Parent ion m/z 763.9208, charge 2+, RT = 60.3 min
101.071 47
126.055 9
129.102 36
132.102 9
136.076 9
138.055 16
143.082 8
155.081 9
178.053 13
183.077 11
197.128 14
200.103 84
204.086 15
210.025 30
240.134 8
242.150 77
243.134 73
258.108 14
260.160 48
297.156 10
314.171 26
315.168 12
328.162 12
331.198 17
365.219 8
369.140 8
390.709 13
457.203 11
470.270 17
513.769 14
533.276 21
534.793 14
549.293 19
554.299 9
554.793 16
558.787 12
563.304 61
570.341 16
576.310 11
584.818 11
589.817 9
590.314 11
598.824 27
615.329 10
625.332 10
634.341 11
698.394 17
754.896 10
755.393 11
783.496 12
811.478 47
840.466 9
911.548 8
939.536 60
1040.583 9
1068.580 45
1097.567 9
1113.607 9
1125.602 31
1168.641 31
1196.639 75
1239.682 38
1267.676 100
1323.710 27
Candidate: VSQVRQLQEGAAQL 0.99
Precursor mass error: +3.8 ppm | Species: Homo sapiens | Residues whose order the peaks leave open: V1-Q3
Peak identities:
101.071 47 imm Q
126.055 9 ?
129.102 36 ?
132.102 9 y1
136.076 9 ?
138.055 16 ?
143.082 8 internal AA
155.081 9 ?
178.053 13 ?
183.077 11 ?
197.128 14 ?
200.103 84 internal AQ
204.086 15 ?
210.025 30 ?
240.134 8 ?
242.150 77 y2-H2O
243.134 73 y2-NH3
258.108 14 internal QE
260.160 48 y2
297.156 10 b3-H2O
314.171 26 y3-NH3
315.168 12 b3
328.162 12 internal GAAQ
331.198 17 y3
365.219 8 ?
369.140 8 ?
390.709 13 ?
457.203 11 ?
470.270 17 b8²⁺
513.769 14 ?
533.276 21 ?
534.793 14 b9²⁺
549.293 19 ?
554.299 9 b10-H2O²⁺
554.793 16 b10-NH3²⁺
558.787 12 ?
563.304 61 b10²⁺
570.341 16 b5
576.310 11 ?
584.818 11 ?
589.817 9 b11-H2O²⁺
590.314 11 b11-NH3²⁺
598.824 27 b11²⁺
615.329 10 ?
625.332 10 b12-H2O²⁺
634.341 11 b12²⁺
698.394 17 b6
754.896 10 ?
755.393 11 ?
783.496 12 ?
811.478 47 b7
840.466 9 ?
911.548 8 a8
939.536 60 b8
1040.583 9 a9
1068.580 45 b9
1097.567 9 ?
1113.607 9 y10
1125.602 31 b10
1168.641 31 a11
1196.639 75 b11
1239.682 38 a12
1267.676 100 b12
1323.710 27 y12-NH3

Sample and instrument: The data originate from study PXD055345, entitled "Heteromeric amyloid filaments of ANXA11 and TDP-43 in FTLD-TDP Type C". Sampled organism(s): Homo sapiens. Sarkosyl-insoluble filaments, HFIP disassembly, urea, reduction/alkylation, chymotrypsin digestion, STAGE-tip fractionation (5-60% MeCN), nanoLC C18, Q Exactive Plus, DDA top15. Proteins were proteolysed with chymotrypsin. The measurements used Q Exactive Plus as the mass spectrometer and HCD for fragmentation.